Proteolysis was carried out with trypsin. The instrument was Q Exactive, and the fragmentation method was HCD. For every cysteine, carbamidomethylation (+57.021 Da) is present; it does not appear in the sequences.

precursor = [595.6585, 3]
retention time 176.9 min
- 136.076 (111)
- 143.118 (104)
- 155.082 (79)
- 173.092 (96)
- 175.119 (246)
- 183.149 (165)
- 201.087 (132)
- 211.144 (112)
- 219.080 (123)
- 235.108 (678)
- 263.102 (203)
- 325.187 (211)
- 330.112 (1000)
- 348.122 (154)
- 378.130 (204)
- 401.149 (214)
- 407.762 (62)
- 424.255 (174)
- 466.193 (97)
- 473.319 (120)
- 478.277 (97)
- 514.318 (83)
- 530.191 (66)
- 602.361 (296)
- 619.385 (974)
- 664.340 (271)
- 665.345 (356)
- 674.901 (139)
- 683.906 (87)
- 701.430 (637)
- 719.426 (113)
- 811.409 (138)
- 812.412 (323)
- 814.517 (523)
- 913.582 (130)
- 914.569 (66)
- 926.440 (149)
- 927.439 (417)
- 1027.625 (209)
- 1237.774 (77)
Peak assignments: 175.119 [y1 +R] | 473.319 [y4 +AVK] | 602.361 [y5 +E] | 701.430 [y6 +V] | 814.517 [y7 +I] | 407.762 [y7²⁺] | 913.582 [y8 +V] | 1027.625 [y9 +N] | 514.318 [y9²⁺] | 619.385 [y11²⁺ +PL] | 683.906 [y12²⁺ +E] | 719.426 [y13²⁺ +A] | 201.087 [b2 +EA] | 348.122 [b3 +M(+15.99)] | 674.901 [y12-H2O²⁺] | 330.112 [b3-H2O] | 401.149 [b4-H2O] | 530.191 [b5-H2O] | 173.092 [a2] | 183.149 [int. PL-CO] | 211.144 [int. PL] | 219.080 [int. AM(+15.99)] | 325.187 [int. PLN] | 424.255 [int. PLNV]
Candidate peptides:
1. EAM(+15.99)AEPLNVIVEAVKR (confidence 90%)
2. ESMAEPLNVIVEAVKR (confidence 5%)
PTMs: oxidation on M3; Theoretical neutral mass: 1783.9502 Da; Precursor mass error: +1.9 ppm; Explained intensity: 64%; Bonds covered: 11 of 15; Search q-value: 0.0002; Measured neutral mass: 1783.954 Da; Residues the ladder does not order: E1-A2, P6-L7, A13-K15